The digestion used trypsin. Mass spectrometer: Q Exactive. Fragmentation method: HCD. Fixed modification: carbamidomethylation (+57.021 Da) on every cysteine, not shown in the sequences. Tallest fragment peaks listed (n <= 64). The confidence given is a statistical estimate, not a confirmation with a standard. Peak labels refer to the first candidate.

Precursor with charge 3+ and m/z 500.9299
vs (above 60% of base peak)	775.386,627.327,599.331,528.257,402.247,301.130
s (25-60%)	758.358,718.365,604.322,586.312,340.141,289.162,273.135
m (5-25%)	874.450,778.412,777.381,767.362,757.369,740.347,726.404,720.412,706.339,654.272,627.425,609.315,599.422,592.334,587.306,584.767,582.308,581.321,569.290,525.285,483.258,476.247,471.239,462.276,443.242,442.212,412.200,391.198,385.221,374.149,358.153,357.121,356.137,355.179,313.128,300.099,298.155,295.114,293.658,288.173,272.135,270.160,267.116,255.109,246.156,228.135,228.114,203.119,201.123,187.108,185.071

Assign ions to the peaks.
289.162 (y2); 402.247 (y3); 604.322 (y4); 718.365 (y5); 775.386 (y6); 874.450 (y7); 301.130 (b2); 358.153 (b3); 471.239 (b4); 528.257 (b5); 627.327 (b6); 272.135 (y2-NH3); 385.221 (y3-NH3); 586.312 (y4-H2O); 758.358 (y6-NH3); 340.141 (b3-H2O); 609.315 (b6-H2O); 273.135 (a2); 443.242 (a4); 599.331 (a6); 228.135 (internal LN); 374.149 (internal GNW[Oxidation]); 391.198 (internal YGLG)

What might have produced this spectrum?
HYGLGVVGNW[Oxidation]LNR
Assignment confidence: probable, 90%

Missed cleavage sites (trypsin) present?
No site was missed.

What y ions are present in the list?
y2, y3, y4, y5, y6 and y7.

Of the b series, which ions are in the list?
b2, b3, b4, b5 and b6.